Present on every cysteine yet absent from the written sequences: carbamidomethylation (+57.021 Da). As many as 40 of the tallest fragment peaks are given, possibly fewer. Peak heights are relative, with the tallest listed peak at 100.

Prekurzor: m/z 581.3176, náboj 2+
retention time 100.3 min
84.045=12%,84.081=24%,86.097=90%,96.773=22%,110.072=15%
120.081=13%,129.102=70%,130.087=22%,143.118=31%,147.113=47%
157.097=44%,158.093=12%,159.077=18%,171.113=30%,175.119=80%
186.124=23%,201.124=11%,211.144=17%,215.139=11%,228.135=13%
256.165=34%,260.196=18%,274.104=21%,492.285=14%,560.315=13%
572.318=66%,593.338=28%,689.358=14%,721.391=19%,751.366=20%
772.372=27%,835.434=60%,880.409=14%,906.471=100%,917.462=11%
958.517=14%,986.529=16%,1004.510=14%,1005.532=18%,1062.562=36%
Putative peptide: VGVANQTTMLK
Reliability: high
Other possibilities: -
Chemical formula: C49H88N14O16S
Monoisotopic mass: 1160.6223 Da
Precursor mass error: -1.5 ppm
Backbone bonds with an ion: 9 of 10
Fragment assignments:
84.045=12% "imm. Q-17",84.081=24% "imm. K-17",86.097=90% "imm. L/I",96.773=22% "unknown",110.072=15% "unknown"
120.081=13% "unknown",129.102=70% "a2",130.087=22% "y1-17",143.118=31% "int VA-28",147.113=47% "y1"
157.097=44% "b2",158.093=12% "unknown",159.077=18% "unknown",171.113=30% "int VA",175.119=80% "unknown"
186.124=23% "unknown",201.124=11% "unknown",211.144=17% "unknown",215.139=11% "unknown",228.135=13% "int GVA"
256.165=34% "b3",260.196=18% "y2",274.104=21% "unknown",492.285=14% "y4",560.315=13% "unknown"
572.318=66% "precursor-18^2+",593.338=28% "y5",689.358=14% "unknown",721.391=19% "y6",751.366=20% "unknown"
772.372=27% "unknown",835.434=60% "y7",880.409=14% "unknown",906.471=100% "y8",917.462=11% "unknown"
958.517=14% "unknown",986.529=16% "unknown",1004.510=14% "unknown",1005.532=18% "y9",1062.562=36% "y10"

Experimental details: Protease: trypsin. Data were collected with HCD fragmentation on Q Exactive.